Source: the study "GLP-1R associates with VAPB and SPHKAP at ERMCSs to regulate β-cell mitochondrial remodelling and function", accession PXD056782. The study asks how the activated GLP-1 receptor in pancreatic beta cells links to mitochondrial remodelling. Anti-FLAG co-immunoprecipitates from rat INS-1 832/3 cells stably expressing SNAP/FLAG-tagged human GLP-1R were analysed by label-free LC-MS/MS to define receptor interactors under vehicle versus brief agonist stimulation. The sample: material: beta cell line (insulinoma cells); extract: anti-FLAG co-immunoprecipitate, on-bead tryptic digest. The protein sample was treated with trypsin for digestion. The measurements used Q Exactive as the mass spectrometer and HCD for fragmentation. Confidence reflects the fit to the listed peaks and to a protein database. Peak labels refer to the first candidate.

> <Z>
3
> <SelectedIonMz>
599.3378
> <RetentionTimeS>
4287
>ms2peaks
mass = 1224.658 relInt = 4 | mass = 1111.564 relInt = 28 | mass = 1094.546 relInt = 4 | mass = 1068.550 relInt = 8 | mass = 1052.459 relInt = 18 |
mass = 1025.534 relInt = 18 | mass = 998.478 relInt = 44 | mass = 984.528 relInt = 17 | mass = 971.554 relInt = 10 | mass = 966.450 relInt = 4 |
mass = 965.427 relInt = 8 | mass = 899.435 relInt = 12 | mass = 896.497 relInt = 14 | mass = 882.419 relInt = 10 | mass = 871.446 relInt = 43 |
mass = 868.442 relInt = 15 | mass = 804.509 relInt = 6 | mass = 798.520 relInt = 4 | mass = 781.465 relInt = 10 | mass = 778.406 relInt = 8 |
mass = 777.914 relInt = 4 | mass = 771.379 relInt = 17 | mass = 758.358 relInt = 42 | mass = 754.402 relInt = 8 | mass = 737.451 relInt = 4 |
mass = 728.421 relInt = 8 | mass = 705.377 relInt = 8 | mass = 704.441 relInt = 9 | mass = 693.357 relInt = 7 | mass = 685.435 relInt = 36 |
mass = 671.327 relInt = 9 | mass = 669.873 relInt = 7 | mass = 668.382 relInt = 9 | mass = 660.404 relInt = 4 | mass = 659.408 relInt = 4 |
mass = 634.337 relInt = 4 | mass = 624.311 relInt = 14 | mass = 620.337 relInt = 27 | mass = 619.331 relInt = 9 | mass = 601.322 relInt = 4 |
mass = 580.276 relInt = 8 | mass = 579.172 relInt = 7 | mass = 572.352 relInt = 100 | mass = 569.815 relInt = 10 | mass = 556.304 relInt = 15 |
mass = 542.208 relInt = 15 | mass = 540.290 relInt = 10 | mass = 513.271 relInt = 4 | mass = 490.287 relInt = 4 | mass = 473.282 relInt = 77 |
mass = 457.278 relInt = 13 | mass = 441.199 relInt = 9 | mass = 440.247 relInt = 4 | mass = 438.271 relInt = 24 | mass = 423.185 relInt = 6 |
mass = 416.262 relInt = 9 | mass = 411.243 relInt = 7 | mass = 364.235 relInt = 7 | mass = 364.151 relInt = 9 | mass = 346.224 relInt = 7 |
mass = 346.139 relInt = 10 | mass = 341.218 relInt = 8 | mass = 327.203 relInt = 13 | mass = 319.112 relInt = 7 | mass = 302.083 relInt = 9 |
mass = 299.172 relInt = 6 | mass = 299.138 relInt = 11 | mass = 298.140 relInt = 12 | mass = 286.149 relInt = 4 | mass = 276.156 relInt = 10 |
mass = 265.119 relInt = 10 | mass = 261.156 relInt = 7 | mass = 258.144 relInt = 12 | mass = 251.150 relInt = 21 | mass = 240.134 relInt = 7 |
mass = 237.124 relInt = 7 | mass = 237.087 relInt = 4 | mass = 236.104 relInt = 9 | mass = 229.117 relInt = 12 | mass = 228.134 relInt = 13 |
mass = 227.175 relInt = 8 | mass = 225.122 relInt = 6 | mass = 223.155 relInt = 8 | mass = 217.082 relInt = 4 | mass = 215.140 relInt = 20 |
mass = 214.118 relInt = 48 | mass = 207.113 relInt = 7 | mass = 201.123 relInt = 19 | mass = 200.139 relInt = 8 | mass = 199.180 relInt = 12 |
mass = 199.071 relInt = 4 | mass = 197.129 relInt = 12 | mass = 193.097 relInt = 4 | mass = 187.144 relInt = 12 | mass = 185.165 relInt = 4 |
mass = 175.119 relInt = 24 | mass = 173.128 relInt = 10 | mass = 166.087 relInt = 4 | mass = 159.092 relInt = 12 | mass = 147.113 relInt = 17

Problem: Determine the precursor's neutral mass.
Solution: 1794.992 Da, calculated as (m/z − 1.00728) × 3.

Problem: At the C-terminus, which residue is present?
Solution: That is arginine (R).

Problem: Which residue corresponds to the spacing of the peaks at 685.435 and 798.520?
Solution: The gap is 113.085, which matches leucine or isoleucine (L/I), residue mass 113.084.

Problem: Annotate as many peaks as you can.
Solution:
ion	m/z
y(1)+	175.119
y(2)-NH3+	286.149
PAE internal	298.140
GLQ internal	299.172
y(3)+	416.262
b(4)-NH3+	440.247
b(4)+	457.278
y(4)+	473.282
PAEED internal	542.208
y(5)+	572.352
y(6)+	685.435
y(14)++	777.914
y(7)+	798.520
b(9)+	998.478
b(10)-NH3+	1094.546
b(10)+	1111.564
b(11)+	1224.658

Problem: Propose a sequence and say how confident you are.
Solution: KLSQPAEEDLIVGLQR (confidence 99%)

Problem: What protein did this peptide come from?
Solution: Protein deacetylase HDAC6 (Hdac6, A0A1L5YJQ7), residues 57 to 72.

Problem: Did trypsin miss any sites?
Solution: Cleavage did not occur after K1; the total is 1.

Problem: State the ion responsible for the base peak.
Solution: Peak m/z 572.352 -> y(5)+: the last 5 residues (VGLQR), charge 1+.

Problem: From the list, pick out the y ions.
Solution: y1, y3, y4, y5, y6, y7 and y14.